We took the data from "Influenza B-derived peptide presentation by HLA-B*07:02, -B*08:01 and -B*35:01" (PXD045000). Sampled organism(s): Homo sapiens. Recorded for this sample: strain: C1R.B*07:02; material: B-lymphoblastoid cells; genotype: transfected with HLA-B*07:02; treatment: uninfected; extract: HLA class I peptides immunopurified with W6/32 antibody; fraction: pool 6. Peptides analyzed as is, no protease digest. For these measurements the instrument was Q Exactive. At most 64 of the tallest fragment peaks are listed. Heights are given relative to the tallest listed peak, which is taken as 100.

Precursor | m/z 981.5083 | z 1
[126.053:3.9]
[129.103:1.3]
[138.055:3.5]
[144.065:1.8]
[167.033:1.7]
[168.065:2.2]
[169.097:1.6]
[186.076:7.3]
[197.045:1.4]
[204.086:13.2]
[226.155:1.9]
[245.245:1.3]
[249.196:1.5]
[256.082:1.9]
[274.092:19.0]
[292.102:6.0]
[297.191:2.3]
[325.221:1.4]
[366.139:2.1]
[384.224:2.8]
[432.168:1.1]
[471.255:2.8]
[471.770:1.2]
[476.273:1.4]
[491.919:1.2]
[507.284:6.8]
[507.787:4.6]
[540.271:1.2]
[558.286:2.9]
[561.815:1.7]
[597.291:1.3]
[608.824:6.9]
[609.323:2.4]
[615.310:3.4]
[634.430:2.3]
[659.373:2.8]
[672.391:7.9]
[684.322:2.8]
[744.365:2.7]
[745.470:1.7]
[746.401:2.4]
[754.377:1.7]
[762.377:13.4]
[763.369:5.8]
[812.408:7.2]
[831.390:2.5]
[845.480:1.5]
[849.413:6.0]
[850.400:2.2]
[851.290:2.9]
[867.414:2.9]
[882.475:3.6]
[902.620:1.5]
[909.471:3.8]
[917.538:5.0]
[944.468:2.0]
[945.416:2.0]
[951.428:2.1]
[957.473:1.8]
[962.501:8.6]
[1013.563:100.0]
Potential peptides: {"KPASFMTSI": 0.90}
Mods: none
Mass error: +0.9 ppm
Bond coverage: 5 of 8
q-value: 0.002
Residues whose order the peaks leave open: K1-P2, F5-T7
Annotation:
m/z 226.155: b2
m/z 297.191: b3
m/z 384.224: b4
m/z 763.369: b7
m/z 850.400: b8